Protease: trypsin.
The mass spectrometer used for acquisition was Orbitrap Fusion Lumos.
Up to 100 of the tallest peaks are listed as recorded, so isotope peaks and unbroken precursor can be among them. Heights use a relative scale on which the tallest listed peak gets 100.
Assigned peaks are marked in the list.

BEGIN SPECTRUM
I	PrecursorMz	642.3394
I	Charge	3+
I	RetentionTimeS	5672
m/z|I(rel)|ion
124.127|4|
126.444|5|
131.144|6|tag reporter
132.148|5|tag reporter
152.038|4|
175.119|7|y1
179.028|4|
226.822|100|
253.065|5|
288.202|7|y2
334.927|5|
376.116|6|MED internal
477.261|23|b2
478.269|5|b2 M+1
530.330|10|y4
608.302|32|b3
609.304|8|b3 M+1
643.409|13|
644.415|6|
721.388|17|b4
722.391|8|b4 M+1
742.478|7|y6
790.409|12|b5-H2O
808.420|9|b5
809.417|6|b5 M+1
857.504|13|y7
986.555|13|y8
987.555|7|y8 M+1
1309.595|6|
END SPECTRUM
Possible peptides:
* (+304.21)-GDMLSMEDVLEILR, almost certain, 99%
PTMs: a TMTpro tag on the N-terminus | Calculated monoisotopic mass: 1923.9970 Da | Backbone bonds with an ion: 10 of 13 | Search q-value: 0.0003 | Measured neutral mass: 1923.996 Da | Order not shown by the fragments: G1-D2, V9-L10, E11-I12